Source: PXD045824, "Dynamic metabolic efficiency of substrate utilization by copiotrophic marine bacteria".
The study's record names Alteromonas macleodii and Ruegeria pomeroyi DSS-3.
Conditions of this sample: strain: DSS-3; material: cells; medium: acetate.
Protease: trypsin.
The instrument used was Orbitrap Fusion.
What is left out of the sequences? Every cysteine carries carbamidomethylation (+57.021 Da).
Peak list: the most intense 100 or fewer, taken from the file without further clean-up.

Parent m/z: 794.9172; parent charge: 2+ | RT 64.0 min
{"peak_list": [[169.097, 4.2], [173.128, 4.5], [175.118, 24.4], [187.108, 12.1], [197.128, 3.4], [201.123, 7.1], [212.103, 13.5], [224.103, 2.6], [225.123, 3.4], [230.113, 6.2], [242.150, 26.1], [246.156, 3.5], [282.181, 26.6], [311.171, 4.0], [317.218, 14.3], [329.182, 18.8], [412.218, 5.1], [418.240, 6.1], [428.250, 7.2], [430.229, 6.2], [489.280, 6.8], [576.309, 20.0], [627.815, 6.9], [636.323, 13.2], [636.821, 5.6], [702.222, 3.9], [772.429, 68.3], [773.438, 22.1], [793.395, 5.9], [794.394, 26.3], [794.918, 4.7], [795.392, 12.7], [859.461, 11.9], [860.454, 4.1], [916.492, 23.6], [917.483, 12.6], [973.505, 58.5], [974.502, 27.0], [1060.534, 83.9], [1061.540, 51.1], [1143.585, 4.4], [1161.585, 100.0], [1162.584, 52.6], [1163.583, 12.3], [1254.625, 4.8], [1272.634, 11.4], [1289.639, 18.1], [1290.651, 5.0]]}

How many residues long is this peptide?
17 residues long.

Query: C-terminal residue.
Arginine, written R.

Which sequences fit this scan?
1. VSLQTSGGSPVSAATAR: 0.99

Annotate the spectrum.
b2-18 169.097
int. SL-28 173.128
y1 175.118
b2 187.108
int. PV 197.128
int. SL 201.123
int. QT-18 212.103
int. QT 230.113
int. LQ 242.150
y2 246.156
b3-18 282.181
int. SLQ-18 311.171
int. SLQ 329.182
y4 418.240
b4 428.250
int. SLQT 430.229
y5 489.280
y6 576.309
y14-18^2 636.323
y14-18^2 isotope 636.821
y8 772.429
y8 isotope 773.438
prec^2 794.918
y9 859.461
y10 916.492
y11 973.505
y11 isotope 974.502
y12 1060.534
y12 isotope 1061.540
y13 1161.585
y13 isotope 1162.584
y13 2nd isotope 1163.583
y14 1289.639
y14 isotope 1290.651

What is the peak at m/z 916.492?
m/z: 916.492 | Ion: y10 | Description: the last 10 residues (GSPVSAATAR), charge 1+

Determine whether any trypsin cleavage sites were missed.
No.